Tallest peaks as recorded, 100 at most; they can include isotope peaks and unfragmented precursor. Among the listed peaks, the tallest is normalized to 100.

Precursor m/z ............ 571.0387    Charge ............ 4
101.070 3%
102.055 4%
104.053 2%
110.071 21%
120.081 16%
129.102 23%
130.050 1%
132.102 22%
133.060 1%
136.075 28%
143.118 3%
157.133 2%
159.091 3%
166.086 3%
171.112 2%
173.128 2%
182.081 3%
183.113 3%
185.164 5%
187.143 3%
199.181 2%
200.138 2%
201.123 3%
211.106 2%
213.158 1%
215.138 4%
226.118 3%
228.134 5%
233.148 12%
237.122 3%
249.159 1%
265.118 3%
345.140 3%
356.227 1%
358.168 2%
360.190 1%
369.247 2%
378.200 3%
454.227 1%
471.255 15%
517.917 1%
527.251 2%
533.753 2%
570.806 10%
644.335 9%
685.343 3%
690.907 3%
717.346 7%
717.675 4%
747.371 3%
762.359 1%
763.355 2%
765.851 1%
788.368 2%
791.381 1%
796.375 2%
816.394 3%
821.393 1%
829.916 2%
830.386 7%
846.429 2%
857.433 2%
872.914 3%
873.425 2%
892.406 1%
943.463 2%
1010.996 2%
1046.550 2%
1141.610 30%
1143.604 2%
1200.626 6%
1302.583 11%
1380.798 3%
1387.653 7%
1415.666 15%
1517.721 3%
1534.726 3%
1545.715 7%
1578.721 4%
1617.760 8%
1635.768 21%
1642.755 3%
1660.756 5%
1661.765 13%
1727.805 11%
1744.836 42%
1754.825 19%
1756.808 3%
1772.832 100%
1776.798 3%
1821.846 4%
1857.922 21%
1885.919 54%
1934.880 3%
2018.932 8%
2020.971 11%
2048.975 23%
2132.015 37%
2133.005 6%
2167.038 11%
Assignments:
132.102 y1+ +L
233.148 y2+ +T
685.343 y16+++
228.134 b2+ +IN
356.227 b3+ +K
471.255 b4+ +D
1143.604 b9+
1387.653 b11+ +DE
1534.726 b12+ +F
1635.768 b13+ +T
1772.832 b14+ +H
1885.919 b15+ +L
943.463 b15++
2048.975 b16+ +Y
717.346 b17+++ +T
215.138 y2-H2O+
378.200 y3-H2O+
211.106 b2-NH3+
454.227 b4-NH3+
1617.760 b13-H2O+
1754.825 b14-H2O+
2132.015 b17-H2O+
200.138 a2+
1744.836 a14+
1857.922 a15+
2020.971 a16+
237.122 internal YT-CO
265.118 internal YT
358.168 internal NKD
102.055 imm. E
110.071 imm. H
120.081 imm. F
136.075 imm. Y
717.675 b17+++ M+1
2133.005 b17-H2O+ M+1
Best match: INKDIRC[Carbamidomethyl]KDDEFTHLYTL (confidence 99%)
Mods: carbamidomethylation on C7 | Chemical formula: C100H157N27O32S | Theoretical neutral mass: 2280.1209 Da | Intensity explained: 64% | Protein match: Calreticulin (Calr, P14211) | Measured neutral mass: 2280.126 Da | Order not shown by the fragments: I1-N2, I5-D9, D10-E11

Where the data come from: Sampled organism(s): Mus musculus. The sample: extract: 80% acetonitrile supernatant, HLB solid phase extraction, reduced and alkylated peptides. Sample preparation did not include digestion with a protease. Spectra from Q Exactive.